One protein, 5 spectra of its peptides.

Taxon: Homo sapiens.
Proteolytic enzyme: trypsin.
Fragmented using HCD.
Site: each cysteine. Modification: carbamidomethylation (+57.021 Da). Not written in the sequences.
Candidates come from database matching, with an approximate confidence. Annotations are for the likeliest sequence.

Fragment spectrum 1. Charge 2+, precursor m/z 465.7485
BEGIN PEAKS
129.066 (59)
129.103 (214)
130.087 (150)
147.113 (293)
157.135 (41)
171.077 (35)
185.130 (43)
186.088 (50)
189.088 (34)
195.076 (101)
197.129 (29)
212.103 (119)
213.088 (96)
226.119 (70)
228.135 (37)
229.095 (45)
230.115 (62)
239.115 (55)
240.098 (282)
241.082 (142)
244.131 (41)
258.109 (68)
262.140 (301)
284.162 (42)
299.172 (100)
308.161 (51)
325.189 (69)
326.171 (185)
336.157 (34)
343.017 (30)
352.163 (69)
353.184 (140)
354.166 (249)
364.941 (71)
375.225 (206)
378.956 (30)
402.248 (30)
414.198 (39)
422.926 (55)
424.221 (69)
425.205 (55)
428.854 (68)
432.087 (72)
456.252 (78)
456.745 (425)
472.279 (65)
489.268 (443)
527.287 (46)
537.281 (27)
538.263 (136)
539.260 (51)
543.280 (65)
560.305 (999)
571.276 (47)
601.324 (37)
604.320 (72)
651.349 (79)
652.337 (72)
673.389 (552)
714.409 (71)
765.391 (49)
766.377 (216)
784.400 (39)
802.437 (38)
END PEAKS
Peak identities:
m/z 147.113: y1 +K
m/z 262.140: y2 +D
m/z 375.225: y3 +L
m/z 489.268: y4 +N
m/z 560.305: y5 +A
m/z 673.389: y6 +I
m/z 802.437: y7 +Q[+0.9840]
m/z 258.109: b2 +QQ[+0.9840]
m/z 129.103: y1-H2O
m/z 130.087: y1-NH3
m/z 244.131: y2-H2O
m/z 543.280: y5-NH3
m/z 240.098: b2-H2O
m/z 241.082: b2-NH3
m/z 353.184: b3-H2O
m/z 354.166: b3-NH3
m/z 424.221: b4-H2O
m/z 425.205: b4-NH3
m/z 538.263: b5-H2O
m/z 651.349: b6-H2O
m/z 652.337: b6-NH3
m/z 766.377: b7-H2O
m/z 230.115: a2
m/z 456.745: precursor-H2O++
m/z 157.135: int IA-CO
m/z 185.130: int IA
m/z 186.088: int AN
m/z 228.135: int NL
m/z 299.172: int IAN
m/z 414.198: int ANLD
Match: QQ[+0.9840]IANLDK, highly likely

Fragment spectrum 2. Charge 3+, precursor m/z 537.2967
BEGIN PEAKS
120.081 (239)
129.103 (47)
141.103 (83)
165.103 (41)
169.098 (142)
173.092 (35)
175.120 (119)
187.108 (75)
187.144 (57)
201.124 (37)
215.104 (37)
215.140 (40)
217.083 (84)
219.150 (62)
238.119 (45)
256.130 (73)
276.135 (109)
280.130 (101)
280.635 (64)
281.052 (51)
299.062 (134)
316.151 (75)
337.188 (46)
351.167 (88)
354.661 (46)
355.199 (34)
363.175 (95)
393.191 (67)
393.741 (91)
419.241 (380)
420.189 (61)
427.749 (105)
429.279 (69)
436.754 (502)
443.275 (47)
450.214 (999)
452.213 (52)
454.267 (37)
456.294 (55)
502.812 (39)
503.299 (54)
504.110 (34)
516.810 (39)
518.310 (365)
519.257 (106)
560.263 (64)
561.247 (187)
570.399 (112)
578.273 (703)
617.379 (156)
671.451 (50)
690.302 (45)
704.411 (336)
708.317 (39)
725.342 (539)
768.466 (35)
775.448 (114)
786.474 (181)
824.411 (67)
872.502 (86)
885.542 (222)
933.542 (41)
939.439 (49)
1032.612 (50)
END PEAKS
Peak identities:
m/z 175.120: y1 +R
m/z 393.191: y3 +SM
m/z 450.214: y4 +G
m/z 578.273: y5 +Q
m/z 725.342: y6 +F
m/z 363.175: y6++
m/z 824.411: y7 +V
m/z 939.439: y8 +D
m/z 129.103: b2++ +KK
m/z 570.399: b5 +TIV
m/z 671.451: b6 +T
m/z 786.474: b7 +D
m/z 393.741: b7++
m/z 885.542: b8 +V
m/z 443.275: b8++
m/z 1032.612: b9 +F
m/z 516.810: b9++
m/z 560.263: y5-H2O
m/z 561.247: y5-NH3
m/z 280.635: y5-H2O++
m/z 708.317: y6-NH3
m/z 354.661: y6-NH3++
m/z 768.466: b7-H2O
m/z 187.108: int DV-CO
m/z 187.144: int TI-CO
m/z 201.124: int VT
m/z 215.104: int DV
m/z 215.140: int TI
m/z 217.083: int TD
m/z 276.135: int FQ
m/z 316.151: int VTD
m/z 420.189: int FQGS
m/z 120.081: Imm-F
Match: KKTIVTDVFQGSMR, almost certain

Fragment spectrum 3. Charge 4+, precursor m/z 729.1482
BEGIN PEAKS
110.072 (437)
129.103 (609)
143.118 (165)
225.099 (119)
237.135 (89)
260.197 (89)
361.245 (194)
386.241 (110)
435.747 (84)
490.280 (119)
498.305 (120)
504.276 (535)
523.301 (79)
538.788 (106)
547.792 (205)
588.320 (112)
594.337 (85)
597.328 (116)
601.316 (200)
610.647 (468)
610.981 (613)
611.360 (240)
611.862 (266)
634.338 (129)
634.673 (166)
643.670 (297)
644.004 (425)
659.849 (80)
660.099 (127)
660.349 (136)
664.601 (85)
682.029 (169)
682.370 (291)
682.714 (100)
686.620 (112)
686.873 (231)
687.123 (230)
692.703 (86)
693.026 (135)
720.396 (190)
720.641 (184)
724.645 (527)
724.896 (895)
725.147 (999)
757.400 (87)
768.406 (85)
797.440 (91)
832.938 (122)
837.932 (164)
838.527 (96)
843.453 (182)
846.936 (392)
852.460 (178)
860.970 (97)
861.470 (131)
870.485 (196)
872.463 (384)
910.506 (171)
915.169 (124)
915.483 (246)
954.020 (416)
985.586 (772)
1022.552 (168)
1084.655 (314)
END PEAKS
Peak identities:
m/z 260.197: y2 +LK
m/z 361.245: y3 +T
m/z 498.305: y4 +H
m/z 985.586: y8
m/z 1084.655: y9 +V
m/z 611.360: y10++ +H
m/z 860.970: y14++
m/z 910.506: y15++ +V
m/z 954.020: y16++ +S
m/z 1022.552: y17++ +H
m/z 843.453: y21+++
m/z 872.463: y22+++ +S
m/z 915.169: y23+++ +K
m/z 686.620: y23++++
m/z 386.241: b4
m/z 523.301: b5 +H
m/z 594.337: b6 +A
m/z 757.400: b7 +Y
m/z 870.485: b8 +I
m/z 435.747: b8++
m/z 504.276: b9++ +H
m/z 547.792: b10++ +S
m/z 597.328: b11++ +V
m/z 846.936: b15++
m/z 610.647: b16+++ +H
m/z 643.670: b17+++ +V
m/z 768.406: b20+++ +FLN
m/z 129.103: y1-H2O
m/z 538.788: b10-H2O++
m/z 588.320: b11-H2O++
m/z 837.932: b15-H2O++
m/z 143.118: a2
m/z 724.645: precursor-H2O++++
m/z 724.896: precursor-NH3++++
m/z 225.099: int SH
m/z 237.135: int HV
m/z 110.072: Imm-H
m/z 610.981: b16+++ 13C
m/z 611.862: y10++ 13C
m/z 644.004: b17+++ 13C
m/z 686.873: y23++++ 13C
m/z 687.123: y23++++ 13C2
m/z 725.147: precursor-NH3++++ 13C
m/z 861.470: y14++ 13C
Match: GLKSHAYIHSVQFSHHVFLNLHTLK, almost certain

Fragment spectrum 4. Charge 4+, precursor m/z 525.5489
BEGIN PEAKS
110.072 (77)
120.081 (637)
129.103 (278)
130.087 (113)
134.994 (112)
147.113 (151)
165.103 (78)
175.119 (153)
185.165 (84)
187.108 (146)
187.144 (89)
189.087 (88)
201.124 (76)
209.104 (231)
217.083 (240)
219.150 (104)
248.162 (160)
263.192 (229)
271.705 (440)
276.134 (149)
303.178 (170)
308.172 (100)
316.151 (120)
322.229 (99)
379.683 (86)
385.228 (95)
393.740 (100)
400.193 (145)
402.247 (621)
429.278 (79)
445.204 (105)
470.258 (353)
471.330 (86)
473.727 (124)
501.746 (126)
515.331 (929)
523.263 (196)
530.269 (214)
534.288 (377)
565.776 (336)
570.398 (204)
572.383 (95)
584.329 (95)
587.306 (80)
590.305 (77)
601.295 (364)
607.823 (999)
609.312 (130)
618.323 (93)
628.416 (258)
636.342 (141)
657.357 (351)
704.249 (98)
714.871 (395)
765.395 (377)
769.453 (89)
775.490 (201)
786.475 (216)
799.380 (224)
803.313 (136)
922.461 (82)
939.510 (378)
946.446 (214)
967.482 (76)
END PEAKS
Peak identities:
m/z 147.113: y1 +K
m/z 248.162: y2 +T
m/z 939.510: y8
m/z 470.258: y8++
m/z 534.288: y9++ +Q
m/z 607.823: y10++ +F
m/z 657.357: y11++ +V
m/z 714.871: y12++ +D
m/z 765.395: y13++ +T
m/z 129.103: b2++ +KK
m/z 471.330: b4 +TI
m/z 570.398: b5 +V
m/z 786.475: b7 +TD
m/z 393.740: b7++
m/z 130.087: y1-NH3
m/z 769.453: b7-NH3
m/z 385.228: b7-NH3++
m/z 316.151: int VTD
m/z 120.081: Imm-F
Match: KKTIVTDVFQGSMRIFTK, almost certain

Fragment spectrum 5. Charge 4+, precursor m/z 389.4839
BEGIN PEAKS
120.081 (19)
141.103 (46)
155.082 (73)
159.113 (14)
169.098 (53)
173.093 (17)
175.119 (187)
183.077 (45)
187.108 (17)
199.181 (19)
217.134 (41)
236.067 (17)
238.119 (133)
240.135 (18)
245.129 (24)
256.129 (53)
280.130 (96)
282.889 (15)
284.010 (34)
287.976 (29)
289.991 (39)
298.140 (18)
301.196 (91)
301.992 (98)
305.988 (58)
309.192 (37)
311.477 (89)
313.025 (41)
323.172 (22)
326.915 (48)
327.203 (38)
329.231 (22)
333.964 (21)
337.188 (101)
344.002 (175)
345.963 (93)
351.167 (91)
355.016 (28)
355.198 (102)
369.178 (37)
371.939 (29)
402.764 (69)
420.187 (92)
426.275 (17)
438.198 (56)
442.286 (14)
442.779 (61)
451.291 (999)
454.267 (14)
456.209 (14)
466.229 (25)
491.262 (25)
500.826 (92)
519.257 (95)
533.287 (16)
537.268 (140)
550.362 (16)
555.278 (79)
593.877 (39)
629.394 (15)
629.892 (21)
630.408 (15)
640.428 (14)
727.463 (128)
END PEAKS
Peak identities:
m/z 175.119: y1 +R
m/z 329.231: y5++
m/z 402.764: y6++ +F
m/z 451.291: y7++ +P
m/z 301.196: y7+++
m/z 500.826: y8++ +V
m/z 550.362: y9++ +V
m/z 593.877: y10++ +S
m/z 629.394: y11++ +A
m/z 298.140: b3 +EAP
m/z 369.178: b4 +A
m/z 456.209: b5 +S
m/z 555.278: b6 +V
m/z 640.428: y5-NH3
m/z 442.779: y7-NH3++
m/z 183.077: b2-H2O
m/z 280.130: b3-H2O
m/z 351.167: b4-H2O
m/z 438.198: b5-H2O
m/z 537.268: b6-H2O
m/z 173.093: a2
m/z 141.103: int AP-CO
m/z 159.113: int SV-CO
m/z 169.098: int AP
m/z 187.108: int SV
m/z 217.134: int PF-CO
m/z 238.119: int PAS-H2O
m/z 240.135: int APA
m/z 245.129: int PF
m/z 256.129: int PAS
m/z 355.198: int PASV
m/z 454.267: int PASVV
m/z 727.463: int PFVRVK
m/z 120.081: Imm-F
m/z 629.892: y11++ 13C
Match: EAPASVVPFVRVKR, almost certain

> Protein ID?
Ubiquitin carboxyl-terminal hydrolase 39 (USP39, Q53GS9).

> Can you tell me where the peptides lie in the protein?
EAPASVVPFVRVKR (61-74), GLKSHAYIHSVQFSHHVFLNLHTLK (147-171), QQIANLDK (200-207), KKTIVTDVFQGSMR (341-354), KKTIVTDVFQGSMRIFTK (341-358).

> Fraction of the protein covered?
Sequence coverage is 12% (65 of 565 residues).